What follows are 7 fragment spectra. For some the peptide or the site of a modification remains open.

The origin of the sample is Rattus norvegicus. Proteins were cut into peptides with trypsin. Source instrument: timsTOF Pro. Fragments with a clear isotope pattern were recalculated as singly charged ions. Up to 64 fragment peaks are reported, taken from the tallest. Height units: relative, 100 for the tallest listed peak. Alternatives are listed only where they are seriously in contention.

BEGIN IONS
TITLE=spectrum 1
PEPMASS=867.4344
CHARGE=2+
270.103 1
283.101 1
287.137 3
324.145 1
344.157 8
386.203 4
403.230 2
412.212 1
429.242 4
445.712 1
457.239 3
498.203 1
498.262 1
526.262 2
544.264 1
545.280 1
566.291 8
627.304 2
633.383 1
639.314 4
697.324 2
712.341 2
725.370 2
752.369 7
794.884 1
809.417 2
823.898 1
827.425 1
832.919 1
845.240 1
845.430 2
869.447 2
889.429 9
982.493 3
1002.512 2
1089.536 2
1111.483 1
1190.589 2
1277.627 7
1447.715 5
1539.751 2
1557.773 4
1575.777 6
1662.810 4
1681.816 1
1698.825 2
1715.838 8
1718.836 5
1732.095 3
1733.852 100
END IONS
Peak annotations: 403.23 = y(3) +QQK, 566.29 = y(4) +Y, 752.37 = y(5) +W, 889.43 = y(6) +H, 1002.51 = y(7) +I, 1089.54 = y(8) +S, 545.28 = y(8)++, 1190.59 = y(9) +T, 1277.63 = y(10) +S, 639.31 = y(10)++, 1447.72 = y(12) +GI, 1575.78 = y(13) +Q, 1662.81 = y(14) +S, 287.14 = b(3) +ASQ, 344.16 = b(4) +G, 457.24 = b(5) +I, 544.26 = b(6) +S, 845.43 = b(9) +TSI, 982.49 = b(10) +H, 386.20 = y(3)-NH3, 1557.77 = y(13)-H2O, 270.10 = b(3)-NH3, 526.26 = b(6)-H2O, 627.30 = b(7)-H2O, 827.43 = b(9)-H2O, 429.24 = a(5), 1733.85 = precursor
Match: ASQGISTSIHWYQQK [near certain]
Mods: none; Source protein: Ig-like domain-containing protein (ENSRNOG00000067079, A0A8I6AB22); Protein's organism: Rattus norvegicus; Measured neutral mass: 1732.854 Da; Order taken from the database: Q13-K15

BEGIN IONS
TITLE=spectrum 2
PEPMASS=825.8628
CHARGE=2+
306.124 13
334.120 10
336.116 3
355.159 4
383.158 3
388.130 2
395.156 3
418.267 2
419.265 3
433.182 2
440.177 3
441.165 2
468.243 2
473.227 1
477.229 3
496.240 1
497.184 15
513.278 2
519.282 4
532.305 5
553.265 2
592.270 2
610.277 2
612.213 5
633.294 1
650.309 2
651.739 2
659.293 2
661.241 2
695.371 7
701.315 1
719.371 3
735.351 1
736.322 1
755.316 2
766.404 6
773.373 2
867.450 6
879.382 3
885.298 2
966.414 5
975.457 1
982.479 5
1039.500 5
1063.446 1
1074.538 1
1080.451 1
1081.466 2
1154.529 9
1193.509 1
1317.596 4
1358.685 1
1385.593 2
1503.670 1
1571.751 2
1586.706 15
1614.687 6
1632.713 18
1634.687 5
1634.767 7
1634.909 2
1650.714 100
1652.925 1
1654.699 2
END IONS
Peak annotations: 418.27 = y(4), 532.31 = y(5) +N, 695.37 = y(6) +Y, 766.40 = y(7) +A, 867.45 = y(8) +T, 982.48 = y(9) +D, 1039.50 = y(10) +G, 1154.53 = y(11) +D, 1317.60 = y(12) +Y, 659.29 = y(12)++, 1503.67 = y(13) +W, 334.12 = b(2) +M(+15.99)W, 497.18 = b(3) +Y, 612.21 = b(4) +D, 885.30 = b(7) +GDT, 433.18 = b(3)-CH4SO, 306.12 = a(2), 336.12 = internal YDG
Match: M(+15.99)WYDGDTAYNSALK [very likely]
Mods: oxidation on M1; Measured neutral mass: 1649.711 Da; Order taken from the database: S11-K14

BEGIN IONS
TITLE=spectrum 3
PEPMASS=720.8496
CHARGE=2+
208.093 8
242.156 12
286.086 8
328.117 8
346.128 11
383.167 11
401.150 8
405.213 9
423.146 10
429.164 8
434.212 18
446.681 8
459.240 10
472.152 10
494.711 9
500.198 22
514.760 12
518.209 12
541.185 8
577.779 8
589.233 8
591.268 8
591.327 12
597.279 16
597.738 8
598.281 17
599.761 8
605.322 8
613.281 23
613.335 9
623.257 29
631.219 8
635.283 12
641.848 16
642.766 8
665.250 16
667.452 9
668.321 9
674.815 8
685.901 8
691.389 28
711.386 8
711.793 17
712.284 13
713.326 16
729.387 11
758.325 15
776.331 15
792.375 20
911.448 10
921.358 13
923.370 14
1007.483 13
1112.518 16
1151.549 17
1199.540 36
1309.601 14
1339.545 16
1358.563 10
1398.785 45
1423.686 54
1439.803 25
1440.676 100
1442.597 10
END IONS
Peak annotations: 911.45 = y(8), 1112.52 = y(11) +GGS, 1199.54 = y(12) +S, 792.38 = y(7)-H2O, 591.27 = y(12)-H2O++, 1309.60 = y(13)-H2O
Match: IQSGGSTDYNSALK [toss-up]
Measured neutral mass: 1439.685 Da

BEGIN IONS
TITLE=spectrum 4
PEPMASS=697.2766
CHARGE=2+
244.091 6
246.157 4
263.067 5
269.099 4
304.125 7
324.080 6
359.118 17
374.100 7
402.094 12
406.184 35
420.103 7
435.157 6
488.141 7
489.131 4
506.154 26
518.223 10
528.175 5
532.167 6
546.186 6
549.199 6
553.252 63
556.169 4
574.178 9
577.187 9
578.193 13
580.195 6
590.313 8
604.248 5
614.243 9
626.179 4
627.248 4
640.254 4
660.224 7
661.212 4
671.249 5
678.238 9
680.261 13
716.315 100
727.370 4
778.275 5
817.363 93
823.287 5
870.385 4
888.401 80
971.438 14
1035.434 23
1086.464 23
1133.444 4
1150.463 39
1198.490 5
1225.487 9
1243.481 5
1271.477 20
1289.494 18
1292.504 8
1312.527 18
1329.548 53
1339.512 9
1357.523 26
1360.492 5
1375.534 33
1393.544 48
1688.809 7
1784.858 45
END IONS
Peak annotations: 246.16 = y(2) +AR, 406.18 = y(3) +C(+57.02), 553.25 = y(4) +F, 716.32 = y(5) +Y, 817.36 = y(6) +T, 888.40 = y(7) +A, 1035.43 = y(8) +M(+15.99), 518.22 = y(8)++, 1150.46 = y(9) +D, 640.25 = y(10)++ +E, 244.09 = b(2) +NE, 359.12 = b(3) +D, 506.15 = b(4) +M(+15.99), 577.19 = b(5) +A, 678.24 = b(6) +T, 870.39 = y(7)-H2O, 971.44 = y(8)-CH4SO, 1086.46 = y(9)-CH4SO, 1133.44 = y(9)-NH3, 488.14 = b(4)-H2O, 489.13 = b(4)-NH3, 614.24 = b(6)-CH4SO, 660.22 = b(6)-H2O, 661.21 = b(6)-NH3, 823.29 = b(7)-H2O, 549.20 = a(5), 1393.54 = precursor, 263.07 = internal DM(+15.99)
Match: NEDM(+15.99)ATYFC(+57.02)AR [near certain]
Mods: oxidation on M4 and carbamidomethylation on C9; Measured neutral mass: 1392.539 Da; Order taken from the database: A10-R11

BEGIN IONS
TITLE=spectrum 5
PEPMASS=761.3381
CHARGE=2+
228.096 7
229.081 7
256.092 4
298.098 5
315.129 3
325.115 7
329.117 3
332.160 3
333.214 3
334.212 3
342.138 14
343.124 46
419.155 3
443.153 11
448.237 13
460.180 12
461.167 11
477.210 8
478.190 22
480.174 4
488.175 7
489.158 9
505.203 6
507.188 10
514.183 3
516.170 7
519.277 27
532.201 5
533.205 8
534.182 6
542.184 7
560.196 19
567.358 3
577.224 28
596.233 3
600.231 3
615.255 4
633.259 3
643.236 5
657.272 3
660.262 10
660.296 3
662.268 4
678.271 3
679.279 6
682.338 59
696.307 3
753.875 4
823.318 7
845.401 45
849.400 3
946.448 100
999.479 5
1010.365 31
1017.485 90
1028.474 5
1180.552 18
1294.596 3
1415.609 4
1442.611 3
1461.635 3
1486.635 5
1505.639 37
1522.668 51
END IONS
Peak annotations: 662.27 = y(5), 946.45 = y(7) +QR, 1017.49 = y(8) +A, 505.20 = b(4), 999.48 = y(8)-H2O, 679.28 = y(11)-NH3++, 488.18 = b(4)-NH3, 477.21 = a(4), 315.13 = internal QDA
Match: FNQDAQREDDQR [toss-up]
Measured neutral mass: 1520.662 Da

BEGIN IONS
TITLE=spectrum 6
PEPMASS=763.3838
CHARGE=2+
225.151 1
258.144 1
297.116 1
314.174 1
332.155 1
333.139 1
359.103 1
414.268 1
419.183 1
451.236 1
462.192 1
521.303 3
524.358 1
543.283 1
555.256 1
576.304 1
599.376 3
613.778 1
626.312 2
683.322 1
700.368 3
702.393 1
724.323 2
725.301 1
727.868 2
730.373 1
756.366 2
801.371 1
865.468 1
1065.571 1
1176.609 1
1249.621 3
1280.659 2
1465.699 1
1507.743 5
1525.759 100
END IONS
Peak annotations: 414.27 = y(4), 702.39 = y(6) +C(+57.02)K, 1065.57 = y(9) +SLY, 1280.66 = y(11) +SQ, 727.87 = y(13)++ +SS, 333.14 = b(4), 1176.61 = y(10)-NH3, 1525.76 = precursor
Match: ASSSQSLYC(+57.02)KPLGK [very likely]
Mods: carbamidomethylation on C9; Source protein: C4b-binding protein alpha chain (C4bpa, Q63514); Protein's organism: Rattus norvegicus; Measured neutral mass: 1524.753 Da; Order taken from the database: S6-Y8, C9-K10, P11-K14

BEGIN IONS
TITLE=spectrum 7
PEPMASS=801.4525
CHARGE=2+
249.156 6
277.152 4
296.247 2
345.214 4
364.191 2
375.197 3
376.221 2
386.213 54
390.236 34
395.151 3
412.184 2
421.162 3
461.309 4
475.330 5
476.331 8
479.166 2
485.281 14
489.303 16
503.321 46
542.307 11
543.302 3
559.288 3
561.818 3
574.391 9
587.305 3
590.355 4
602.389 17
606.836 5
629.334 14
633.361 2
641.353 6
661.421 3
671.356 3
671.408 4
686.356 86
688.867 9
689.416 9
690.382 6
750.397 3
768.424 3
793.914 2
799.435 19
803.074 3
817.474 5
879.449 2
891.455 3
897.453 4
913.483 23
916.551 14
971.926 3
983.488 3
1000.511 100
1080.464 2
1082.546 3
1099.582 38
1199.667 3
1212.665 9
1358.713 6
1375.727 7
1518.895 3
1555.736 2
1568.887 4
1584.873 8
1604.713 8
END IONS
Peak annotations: 386.21 = y(3) +PNR, 485.28 = y(4) +V, 542.31 = y(5) +G, 629.33 = y(6) +S, 686.36 = y(7) +G, 799.44 = y(8) +L, 913.48 = y(9) +N, 1000.51 = y(10) +S, 1099.58 = y(11) +V, 1212.67 = y(12) +L, 606.84 = y(12)++, 1375.73 = y(13) +Y, 390.24 = b(3) +LIY, 503.32 = b(4) +L, 602.39 = b(5) +V, 689.42 = b(6) +S, 916.55 = b(8) +NL, 983.49 = y(10)-NH3, 1082.55 = y(11)-NH3, 1358.71 = y(13)-NH3, 671.41 = b(6)-H2O, 1199.67 = b(12)-NH3, 475.33 = a(4), 574.39 = a(5), 661.42 = a(6), 277.15 = internal IY, 376.22 = internal YLV, 489.30 = internal IYLV
Match: LIYLVSNLGSGVPNR [near certain]
Mods: none; Measured neutral mass: 1600.890 Da; Order taken from the database: P13-R15